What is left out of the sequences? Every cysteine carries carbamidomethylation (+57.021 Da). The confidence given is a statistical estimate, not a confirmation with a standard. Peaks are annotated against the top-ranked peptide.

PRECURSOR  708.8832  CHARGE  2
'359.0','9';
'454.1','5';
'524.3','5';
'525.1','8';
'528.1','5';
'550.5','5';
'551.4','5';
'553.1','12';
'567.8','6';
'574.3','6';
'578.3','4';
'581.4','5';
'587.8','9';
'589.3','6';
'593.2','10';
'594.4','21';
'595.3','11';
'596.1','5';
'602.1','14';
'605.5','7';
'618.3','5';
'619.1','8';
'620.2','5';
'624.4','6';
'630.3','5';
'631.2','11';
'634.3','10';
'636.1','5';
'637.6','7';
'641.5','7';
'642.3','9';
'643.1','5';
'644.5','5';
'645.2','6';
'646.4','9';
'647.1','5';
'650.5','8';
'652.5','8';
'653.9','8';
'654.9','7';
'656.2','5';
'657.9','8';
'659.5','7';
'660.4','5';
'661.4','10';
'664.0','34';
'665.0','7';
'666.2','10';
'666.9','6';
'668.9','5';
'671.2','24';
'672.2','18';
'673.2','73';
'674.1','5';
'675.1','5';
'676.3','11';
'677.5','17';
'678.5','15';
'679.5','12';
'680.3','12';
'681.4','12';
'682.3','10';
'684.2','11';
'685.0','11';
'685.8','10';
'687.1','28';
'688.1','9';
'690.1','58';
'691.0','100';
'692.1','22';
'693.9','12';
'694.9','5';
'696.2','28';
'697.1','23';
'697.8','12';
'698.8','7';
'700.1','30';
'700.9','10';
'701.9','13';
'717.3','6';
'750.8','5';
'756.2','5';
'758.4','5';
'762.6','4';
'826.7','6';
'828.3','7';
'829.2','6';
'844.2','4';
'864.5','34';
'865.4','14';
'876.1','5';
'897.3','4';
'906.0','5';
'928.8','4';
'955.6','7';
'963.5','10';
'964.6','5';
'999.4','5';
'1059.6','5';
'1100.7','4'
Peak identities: 359.0 y3+ +LAR | 589.3 y5+ +TE | 717.3 y6+ +K | 864.5 y7+ +F | 963.5 y8+ +V | 594.4 y10++ +SH | 454.1 b4+ | 553.1 b5+ +V | 828.3 b7+ +FK | 525.1 a5+ | 700.1 precursor-H2O++ | 865.4 y7+ M+1 | 964.6 y8+ M+1
Suggested sequence: TQSHVFKTELAR
Estimated probability: 90%
Mods: none; Theoretical neutral mass: 1415.7521 Da; Bonds covered: 6 of 11; Organism: Mus musculus; Precursor neutral mass: 1415.752 Da; Residues whose order the peaks leave open: T1-Q2, S3-H4, T8-E9, L10-R12

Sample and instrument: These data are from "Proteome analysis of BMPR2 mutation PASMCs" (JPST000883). Sample from Mus musculus. Sample conditions: material: pulmonary artery smooth muscle cells; treatment: hypoxia. Proteolytic enzyme: trypsin. Mass spectrometer: Orbitrap Fusion ETD. Fragment m/z values are accurate only to about 0.5.